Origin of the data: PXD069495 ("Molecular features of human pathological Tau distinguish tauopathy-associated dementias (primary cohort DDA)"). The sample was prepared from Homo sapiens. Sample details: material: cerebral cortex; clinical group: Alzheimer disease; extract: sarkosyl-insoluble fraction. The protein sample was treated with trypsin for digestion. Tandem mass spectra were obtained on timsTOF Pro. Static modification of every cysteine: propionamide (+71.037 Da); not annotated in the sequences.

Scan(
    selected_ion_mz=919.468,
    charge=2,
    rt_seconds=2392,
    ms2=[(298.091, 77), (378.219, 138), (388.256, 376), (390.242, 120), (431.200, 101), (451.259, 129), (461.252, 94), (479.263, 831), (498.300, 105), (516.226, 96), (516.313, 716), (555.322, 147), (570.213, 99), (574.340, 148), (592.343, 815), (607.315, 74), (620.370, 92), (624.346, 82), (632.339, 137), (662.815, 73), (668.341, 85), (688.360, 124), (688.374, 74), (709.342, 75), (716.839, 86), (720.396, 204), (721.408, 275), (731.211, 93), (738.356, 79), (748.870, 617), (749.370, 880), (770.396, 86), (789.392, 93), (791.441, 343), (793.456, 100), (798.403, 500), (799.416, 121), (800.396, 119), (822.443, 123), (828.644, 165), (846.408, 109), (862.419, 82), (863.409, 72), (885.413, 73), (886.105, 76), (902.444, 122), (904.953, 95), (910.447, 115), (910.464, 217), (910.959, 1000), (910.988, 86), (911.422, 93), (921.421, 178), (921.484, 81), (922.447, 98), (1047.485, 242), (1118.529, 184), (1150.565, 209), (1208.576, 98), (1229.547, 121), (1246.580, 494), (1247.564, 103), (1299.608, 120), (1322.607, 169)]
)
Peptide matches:
1) EIVHIQAGQCGN[Deamidated]QIGAK - 0.50
2) EIVHLQAGQCGN[Deamidated]QIGAK - 0.50
Ion assignments under the best match: 388.256 y4 | 516.313 y5 | 688.360 y7 | 862.419 y8 | 1047.485 y10 | 1118.529 y11 | 1246.580 y12 | 748.870 y14++ | 798.403 y15++ | 479.263 b4 | 592.343 b5 | 720.396 b6 | 791.441 b7 | 1150.565 b10 | 1322.607 b12 | 846.408 b16++ | 1229.547 y12-NH3 | 461.252 b4-H2O | 574.340 b5-H2O | 716.839 b13-H2O++ | 910.464 prec-H2O++ | 910.959 prec-NH3++ | 749.370 y14++ iso1